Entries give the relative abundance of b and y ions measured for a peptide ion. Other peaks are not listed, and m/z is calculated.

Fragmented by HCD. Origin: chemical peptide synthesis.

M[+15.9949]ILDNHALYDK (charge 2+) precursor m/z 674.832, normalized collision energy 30
147.113 / 42 y1+
261.127 / 48 b2+
262.140 / 32 y2+
374.211 / 26 b3+
425.203 / 37 y3+
489.238 / 9 b4+
538.287 / 20 y4+
544.772 / 27 y9++
601.314 / 12 y10++
609.324 / 22 y5+
740.340 / 6 b6+
746.383 / 19 y6+
811.377 / 15 b7+
860.426 / 33 y7+
924.461 / 16 b8+
975.453 / 64 y8+
1088.537 / 100 y9+
1201.621 / 9 y10+
1202.551 / 9 b10+

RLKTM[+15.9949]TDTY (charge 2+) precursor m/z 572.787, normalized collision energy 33
182.081 / 41 y1+
270.192 / 11 b2+
283.129 / 58 y2+
323.689 / 3 b5++
374.213 / 14 b6++
398.156 / 2 y3+
398.287 / 24 b3+
431.726 / 100 b7++
482.250 / 36 b8++
499.203 / 2 y4+
499.335 / 11 b4+
646.370 / 19 b5+
747.418 / 12 b6+
862.445 / 38 b7+
963.493 / 10 b8+

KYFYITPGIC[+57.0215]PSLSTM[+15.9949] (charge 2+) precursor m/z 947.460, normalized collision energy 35
166.053 / 100 y1+
267.101 / 65 y2+
292.166 / 8 b2+
354.133 / 28 y3+
439.234 / 13 b3+
467.217 / 9 y4+
554.249 / 2 y5+
602.297 / 11 b4+
651.302 / 40 y6+
714.355 / 1 b12++
715.381 / 23 b5+
811.332 / 11 y7+
816.429 / 26 b6+
970.503 / 5 b8+
1078.491 / 14 y10+
1083.587 / 13 b9+
1179.538 / 4 y11+
1243.618 / 9 b10+

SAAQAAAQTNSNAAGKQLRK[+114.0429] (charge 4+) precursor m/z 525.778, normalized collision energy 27
131.081 / 28 y1++
159.076 / 34 b2+
230.114 / 9 b3+
358.172 / 11 b4+
429.209 / 24 b5+
493.299 / 9 y8++
500.246 / 25 b6+
550.320 / 12 y9++
571.283 / 9 b7+
593.836 / 35 y10++
650.858 / 60 y11++
699.342 / 7 b8+
701.381 / 100 y12++
765.411 / 26 y13++
800.929 / 11 y14++
836.448 / 9 y15++
871.966 / 17 y16++

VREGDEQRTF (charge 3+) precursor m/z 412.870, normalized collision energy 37
166.086 / 42 y1+
256.177 / 23 b2+
267.134 / 17 y2+
279.138 / 5 b5++
385.219 / 10 b3+
423.235 / 42 y3+
442.241 / 28 b4+
485.739 / 7 b8++
551.294 / 45 y4+
557.268 / 100 b5+
680.336 / 14 y5+
686.310 / 11 b6+

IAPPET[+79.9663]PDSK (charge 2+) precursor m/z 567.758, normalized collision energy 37
147.113 / 29 y1+
185.128 / 18 b2+
234.145 / 100 y2+
349.172 / 2 y3+
446.225 / 53 y4+
475.697 / 54 y8++
853.334 / 34 y7+
950.387 / 11 y8+
1021.424 / 4 y9+

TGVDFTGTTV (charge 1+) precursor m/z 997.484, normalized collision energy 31
159.076 / 13 b2+
219.134 / 31 y2+
258.145 / 27 b3+
373.172 / 100 b4+
478.251 / 18 y5+
520.240 / 33 b5+
621.288 / 27 b6+
678.309 / 16 b7+

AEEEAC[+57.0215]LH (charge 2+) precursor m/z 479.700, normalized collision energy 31
156.077 / 80 y1+
201.087 / 100 b2+
330.130 / 30 b3+
429.191 / 62 y3+
500.229 / 48 y4+
629.271 / 35 y5+
758.314 / 65 y6+

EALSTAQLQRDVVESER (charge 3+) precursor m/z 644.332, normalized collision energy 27
175.119 / 2 y1+
201.087 / 16 b2+
310.156 / 1 y5++
314.171 / 3 b3+
391.194 / 4 y3+
495.254 / 7 y8++
520.236 / 6 y4+
559.283 / 10 y9++
607.312 / 1 b11++
615.826 / 16 y10++
619.305 / 12 y5+
679.855 / 24 y11++
715.373 / 49 y12++
718.373 / 2 y6+
765.897 / 54 y13++
809.413 / 100 y14++
814.418 / 1 b15++
833.400 / 2 y7+
865.955 / 37 y15++
901.474 / 4 y16++

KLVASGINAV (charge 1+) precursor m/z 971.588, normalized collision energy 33
189.123 / 3 y2+
242.186 / 13 b2+
303.166 / 23 y3+
341.255 / 45 b3+
412.292 / 77 b4+
499.324 / 51 b5+
556.345 / 59 b6+
560.304 / 7 y6+
631.341 / 9 y7+
669.429 / 100 b7+
730.409 / 7 y8+
783.472 / 52 b8+
854.509 / 54 b9+

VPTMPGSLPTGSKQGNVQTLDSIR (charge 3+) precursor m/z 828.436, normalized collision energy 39
175.119 / 50 y1+
197.128 / 31 b2+
288.203 / 7 y2+
298.176 / 59 b3+
375.235 / 100 y3+
429.217 / 9 b4+
490.262 / 21 y4+
526.269 / 2 b5+
603.346 / 15 y5+
679.873 / 5 y12++
704.394 / 29 y6+
751.900 / 3 y14++
783.407 / 3 b8+
802.424 / 10 y15++
832.452 / 30 y7+
850.950 / 34 y16++
907.492 / 3 y17++
931.521 / 18 y8+
979.519 / 3 y19++
1028.045 / 6 y20++
1045.564 / 10 y9+
1102.585 / 58 y10+
1230.644 / 33 y11+
1358.739 / 9 y12+
1445.771 / 7 y13+
1603.840 / 8 y15+
1700.893 / 23 y16+

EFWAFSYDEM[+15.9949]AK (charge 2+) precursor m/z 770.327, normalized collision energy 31
147.113 / 39 y1+
218.150 / 15 y2+
277.118 / 55 b2+
365.185 / 29 y3+
463.198 / 40 b3+
494.228 / 29 y4+
534.235 / 30 b4+
609.255 / 27 y5+
772.318 / 31 y6+
859.350 / 100 y7+
1006.419 / 94 y8+
1077.456 / 64 y9+
1263.535 / 24 y10+

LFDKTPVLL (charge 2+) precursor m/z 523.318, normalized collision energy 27
132.102 / 38 y1+
245.186 / 56 y2+
261.160 / 20 b2+
351.695 / 15 b6++
376.187 / 5 b3+
401.229 / 8 b7++
441.307 / 19 y4+
457.771 / 6 b8++
466.776 / 1 y8++
504.282 / 10 b4+
542.355 / 4 y5+
605.329 / 17 b5+
670.450 / 5 y6+
702.382 / 5 b6+
785.477 / 59 y7+
801.451 / 100 b7+
914.535 / 32 b8+
932.545 / 19 y8+